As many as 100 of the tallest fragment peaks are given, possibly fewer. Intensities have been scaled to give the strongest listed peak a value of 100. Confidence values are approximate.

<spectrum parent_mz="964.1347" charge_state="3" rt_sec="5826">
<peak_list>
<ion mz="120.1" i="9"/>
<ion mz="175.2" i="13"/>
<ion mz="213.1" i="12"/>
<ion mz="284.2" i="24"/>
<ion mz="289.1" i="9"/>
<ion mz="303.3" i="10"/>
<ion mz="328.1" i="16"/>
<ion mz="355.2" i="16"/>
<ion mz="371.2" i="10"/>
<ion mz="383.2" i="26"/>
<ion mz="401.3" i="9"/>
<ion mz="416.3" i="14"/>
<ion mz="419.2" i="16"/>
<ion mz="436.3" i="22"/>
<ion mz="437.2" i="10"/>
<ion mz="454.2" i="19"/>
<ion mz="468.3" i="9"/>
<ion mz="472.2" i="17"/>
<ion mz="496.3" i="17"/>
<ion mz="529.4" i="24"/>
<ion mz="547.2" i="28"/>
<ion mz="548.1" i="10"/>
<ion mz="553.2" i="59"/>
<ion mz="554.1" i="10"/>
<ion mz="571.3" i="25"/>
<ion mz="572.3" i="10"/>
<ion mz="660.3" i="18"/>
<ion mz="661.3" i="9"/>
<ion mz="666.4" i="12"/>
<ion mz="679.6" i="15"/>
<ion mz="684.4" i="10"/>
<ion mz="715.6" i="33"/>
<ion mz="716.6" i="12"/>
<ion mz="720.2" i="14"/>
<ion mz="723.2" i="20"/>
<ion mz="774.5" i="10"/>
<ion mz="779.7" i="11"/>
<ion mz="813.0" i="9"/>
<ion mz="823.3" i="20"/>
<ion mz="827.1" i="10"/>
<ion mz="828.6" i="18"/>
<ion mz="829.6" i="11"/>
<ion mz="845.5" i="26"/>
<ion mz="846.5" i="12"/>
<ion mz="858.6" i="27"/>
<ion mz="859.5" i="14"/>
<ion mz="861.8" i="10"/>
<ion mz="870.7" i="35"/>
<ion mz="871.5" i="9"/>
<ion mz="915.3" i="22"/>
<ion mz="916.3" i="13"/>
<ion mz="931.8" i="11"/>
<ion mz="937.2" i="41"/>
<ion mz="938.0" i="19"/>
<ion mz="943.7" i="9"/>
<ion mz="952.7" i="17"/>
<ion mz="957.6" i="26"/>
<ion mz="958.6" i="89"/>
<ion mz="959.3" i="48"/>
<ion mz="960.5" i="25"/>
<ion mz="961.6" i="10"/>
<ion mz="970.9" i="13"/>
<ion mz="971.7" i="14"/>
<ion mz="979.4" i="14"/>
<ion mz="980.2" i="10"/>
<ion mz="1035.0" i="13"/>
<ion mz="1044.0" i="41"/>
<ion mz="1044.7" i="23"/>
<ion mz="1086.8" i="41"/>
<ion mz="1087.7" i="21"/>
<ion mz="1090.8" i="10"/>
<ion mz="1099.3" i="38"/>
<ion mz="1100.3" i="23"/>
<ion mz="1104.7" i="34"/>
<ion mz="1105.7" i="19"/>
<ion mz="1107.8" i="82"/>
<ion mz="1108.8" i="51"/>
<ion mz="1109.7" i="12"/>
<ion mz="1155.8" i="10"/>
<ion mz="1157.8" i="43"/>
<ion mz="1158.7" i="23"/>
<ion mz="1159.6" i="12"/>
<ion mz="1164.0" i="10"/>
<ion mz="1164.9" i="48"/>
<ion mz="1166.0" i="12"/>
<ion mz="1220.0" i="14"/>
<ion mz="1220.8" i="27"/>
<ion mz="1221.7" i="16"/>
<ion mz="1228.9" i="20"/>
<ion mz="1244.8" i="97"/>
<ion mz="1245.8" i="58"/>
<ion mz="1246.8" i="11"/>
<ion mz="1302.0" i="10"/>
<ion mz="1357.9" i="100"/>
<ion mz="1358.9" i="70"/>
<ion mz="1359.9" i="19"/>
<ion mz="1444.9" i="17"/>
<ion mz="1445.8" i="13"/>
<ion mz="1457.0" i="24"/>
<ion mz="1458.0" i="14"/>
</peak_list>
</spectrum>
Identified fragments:
* 175.2 = y1
* 774.5 = y7
* 845.5 = y8
* 1220.8 = y11
* 1357.9 = y12
* 679.6 = y12^2
* 1444.9 = y13
* 723.2 = y13^2
* 779.7 = y14^2
* 823.3 = y15^2
* 858.6 = y16^2
* 915.3 = y17^2
* 979.4 = y18^2
* 1044.0 = y19^2
* 1302.0 = y23^2
* 289.1 = b2
* 436.3 = b3
* 828.6 = y8-NH3
* 419.2 = b3-NH3
* 660.3 = b5-NH3
* 1107.8 = y10 or y20^2
* 1157.8 = b9-H2O or b20-H2O^2
* 958.6 = p-H2O^3
* 120.1 = Imm-F
* 661.3 = b5-NH3+i
* 829.6 = y8-NH3+i
* 846.5 = y8+i
* 1221.7 = y11+i
* 1445.8 = y13+i
Peptide candidates:
  QC(cam)M(ox)QLQEQLASISHLFDASQAEIAR, near certain
Mods: carbamidomethylation on C2 and oxidation on M3; Formula: C121H196N36O42S2; Matched intensity: 33%; Bond coverage: 14 of 24; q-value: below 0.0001; Source protein: Spindle assembly abnormal protein 6 N-terminal domain-containing protein (TGME49_306430, S8F1W0); Location: 636-660; Organism: Toxoplasma gondii; Neutral mass: 2889.382 Da; Stretches of unproven order: Q1-C2, Q4-Q6, L15-D17, S19-A24

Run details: Species of origin: Toxoplasma gondii. The proteins underwent trypsin digestion. MS/MS acquired on Orbitrap Eclipse. MS2 resolution: low (0.5 m/z tolerance).